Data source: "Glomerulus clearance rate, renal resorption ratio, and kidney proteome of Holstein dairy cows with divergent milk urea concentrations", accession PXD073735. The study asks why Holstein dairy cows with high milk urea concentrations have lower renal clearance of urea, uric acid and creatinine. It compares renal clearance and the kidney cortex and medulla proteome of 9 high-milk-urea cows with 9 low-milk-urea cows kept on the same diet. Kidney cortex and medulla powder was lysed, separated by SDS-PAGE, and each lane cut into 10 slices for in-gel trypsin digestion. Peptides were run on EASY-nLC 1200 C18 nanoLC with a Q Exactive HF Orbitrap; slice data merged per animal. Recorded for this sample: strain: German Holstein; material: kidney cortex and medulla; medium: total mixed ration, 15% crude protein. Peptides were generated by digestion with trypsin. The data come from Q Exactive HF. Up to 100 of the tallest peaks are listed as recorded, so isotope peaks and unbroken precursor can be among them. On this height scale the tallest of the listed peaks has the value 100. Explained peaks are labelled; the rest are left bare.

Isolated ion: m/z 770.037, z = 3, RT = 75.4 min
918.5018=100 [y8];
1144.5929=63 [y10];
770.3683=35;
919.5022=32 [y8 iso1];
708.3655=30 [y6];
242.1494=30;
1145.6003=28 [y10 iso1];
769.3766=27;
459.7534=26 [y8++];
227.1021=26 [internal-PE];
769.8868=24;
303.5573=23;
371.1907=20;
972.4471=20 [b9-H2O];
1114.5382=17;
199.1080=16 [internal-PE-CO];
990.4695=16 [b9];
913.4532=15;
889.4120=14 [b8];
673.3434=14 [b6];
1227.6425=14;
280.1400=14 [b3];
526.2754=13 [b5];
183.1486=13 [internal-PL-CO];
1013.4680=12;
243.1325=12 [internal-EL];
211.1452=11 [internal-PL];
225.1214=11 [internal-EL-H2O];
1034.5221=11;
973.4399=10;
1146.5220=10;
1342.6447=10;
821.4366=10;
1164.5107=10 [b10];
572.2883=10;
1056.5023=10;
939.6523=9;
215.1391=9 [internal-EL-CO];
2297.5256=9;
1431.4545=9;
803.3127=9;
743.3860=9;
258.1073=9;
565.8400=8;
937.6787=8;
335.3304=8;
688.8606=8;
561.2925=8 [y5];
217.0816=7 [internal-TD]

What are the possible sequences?
1) AAHVFFTDTC(+71.04)PEPLFSELGR	99%

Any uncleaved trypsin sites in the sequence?
No.

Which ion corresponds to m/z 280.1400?
m/z 280.1400 represents b3, namely the first 3 residues (AAH), charge 1+.